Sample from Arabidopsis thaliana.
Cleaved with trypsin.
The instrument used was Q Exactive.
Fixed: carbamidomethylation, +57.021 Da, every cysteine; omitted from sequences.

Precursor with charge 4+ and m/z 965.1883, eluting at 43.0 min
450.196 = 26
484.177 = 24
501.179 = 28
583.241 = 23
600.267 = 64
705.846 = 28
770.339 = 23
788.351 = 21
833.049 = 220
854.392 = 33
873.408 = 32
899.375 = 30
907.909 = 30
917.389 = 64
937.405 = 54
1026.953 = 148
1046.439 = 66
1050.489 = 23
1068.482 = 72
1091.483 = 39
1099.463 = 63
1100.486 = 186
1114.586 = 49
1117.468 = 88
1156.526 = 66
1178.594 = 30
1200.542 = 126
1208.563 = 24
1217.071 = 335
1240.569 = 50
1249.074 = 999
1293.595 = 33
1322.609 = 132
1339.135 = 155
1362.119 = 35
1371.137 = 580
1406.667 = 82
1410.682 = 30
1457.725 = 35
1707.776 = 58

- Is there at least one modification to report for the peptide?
  Yes, the peptide carries oxidation on M29.

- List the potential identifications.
    QDQEVSTEEAPFPSLFSEEGEDLDKIDEM[Oxidation]EEIR, probability 0.99

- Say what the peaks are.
  - 1249.07: y21^2+
- 1371.14: y23^2+
- 1217.07: y21-CH4SO^2+
- 833.05: y21^3+
- 1100.49: y18^2+
- 1339.14: y23-CH4SO^2+
- 1026.95: y17^2+
- 1322.61: y22^2+
- 1200.54: y20^2+
- 1117.47: b10
- 1406.67: y11
- 1068.48: y18-CH4SO^2+
- 1046.44: b9
- 917.39: b8
- 600.27: b5
- 1099.46: b10-H2O
- 1707.78: y14
- 937.41: y7
- 1240.57: y21-NH3^2+
- 1114.59: y9-CH4SO
- 1091.48: y18-H2O^2+
- 1362.12: y23-H2O^2+
- 1457.73: y12-CH4SO
- 1293.60: y10
- 854.39: y14^2+
- 899.38: b8-H2O
- 1178.59: y9
- 484.18: b4-NH3
- 1050.49: y8
- 583.24: b5-NH3
- 770.34: b7-H2O
- 788.35: b7

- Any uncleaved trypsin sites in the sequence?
  1, on the C-terminal side of K25.